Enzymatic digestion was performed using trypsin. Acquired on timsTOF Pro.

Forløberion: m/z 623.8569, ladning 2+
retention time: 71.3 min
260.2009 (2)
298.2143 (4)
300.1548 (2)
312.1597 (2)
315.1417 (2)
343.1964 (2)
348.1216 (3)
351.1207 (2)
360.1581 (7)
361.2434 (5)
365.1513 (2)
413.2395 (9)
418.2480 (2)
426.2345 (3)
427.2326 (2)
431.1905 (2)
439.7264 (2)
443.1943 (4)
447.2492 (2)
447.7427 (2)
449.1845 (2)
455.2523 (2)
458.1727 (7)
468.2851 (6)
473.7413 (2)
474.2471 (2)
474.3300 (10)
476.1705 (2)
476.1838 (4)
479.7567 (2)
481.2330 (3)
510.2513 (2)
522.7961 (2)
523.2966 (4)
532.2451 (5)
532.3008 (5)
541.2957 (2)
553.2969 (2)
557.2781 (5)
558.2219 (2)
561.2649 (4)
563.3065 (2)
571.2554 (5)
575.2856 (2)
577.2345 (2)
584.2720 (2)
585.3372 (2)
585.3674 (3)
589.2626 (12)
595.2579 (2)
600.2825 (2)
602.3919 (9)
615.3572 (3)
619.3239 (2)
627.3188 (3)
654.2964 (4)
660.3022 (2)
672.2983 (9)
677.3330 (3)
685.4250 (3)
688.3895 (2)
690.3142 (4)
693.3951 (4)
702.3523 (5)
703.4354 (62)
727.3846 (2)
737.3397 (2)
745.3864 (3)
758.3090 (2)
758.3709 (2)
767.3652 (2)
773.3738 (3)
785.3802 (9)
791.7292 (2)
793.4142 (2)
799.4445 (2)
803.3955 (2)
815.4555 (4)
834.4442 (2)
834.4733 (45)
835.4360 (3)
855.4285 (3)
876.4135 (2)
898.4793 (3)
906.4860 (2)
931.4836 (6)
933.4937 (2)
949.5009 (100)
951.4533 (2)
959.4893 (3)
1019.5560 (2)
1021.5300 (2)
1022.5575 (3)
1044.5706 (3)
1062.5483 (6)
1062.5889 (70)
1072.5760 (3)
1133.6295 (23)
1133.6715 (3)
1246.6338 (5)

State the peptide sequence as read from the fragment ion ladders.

Charge 2+ and m/z 623.8569 put the neutral mass of the precursor at 1245.699 Da.

y-ion series, C-terminus onward, starting at 19.018 (water plus a proton):
y2 260.2009: +241.1831 = possibly K + L/I
y3 361.2434: +101.0425 = T
y4 474.3300: +113.0866 = L/I
y5 602.3919: +128.0619 = Q
y6 703.4354: +101.0435 = T
y7 834.4733: +131.0379 = M
y8 949.5009: +115.0276 = D
y9 1062.5889: +113.0880 = L/I
y10 1133.6295: +71.0406 = A
From the end of the y ladder to the whole peptide (MH+): 113.08 = L/I

For the b series, read from the N-terminus and start from a proton (1.007):
b 298.2143: +297.2070 = a gap, left open
b 413.2395: +115.0252 = D
b 773.3738: +360.1343 = a gap, left open

Putting the steps together: LALDMTQLT<241.1831>. This is not a full sequence. L stands for leucine or isoleucine, which have the same mass.

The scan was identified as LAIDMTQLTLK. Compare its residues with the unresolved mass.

241.1831 Da is LK, whose residues add up to 241.179.
Whole peptide: calculated 1245.700 Da, measured 1245.699.

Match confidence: 99%
Labelled peaks:
mz,ion
260.2009,y2+
361.2434,y3+
474.3300,y4+
602.3919,y5+
703.4354,y6+
834.4733,y7+
949.5009,y8+
1062.5889,y9+
1133.6295,y10+
298.2143,b3+
413.2395,b4+
773.3738,b7+
585.3674,y5-NH3+
685.4250,y6-H2O+
931.4836,y8-H2O+
1044.5706,y9-H2O+
522.7961,y9-H2O++
627.3188,b6-H2O+
300.1548,int. AID
343.1964,int. TQL
348.1216,int. DMT
360.1581,int. IDM
476.1838,int. DMTQ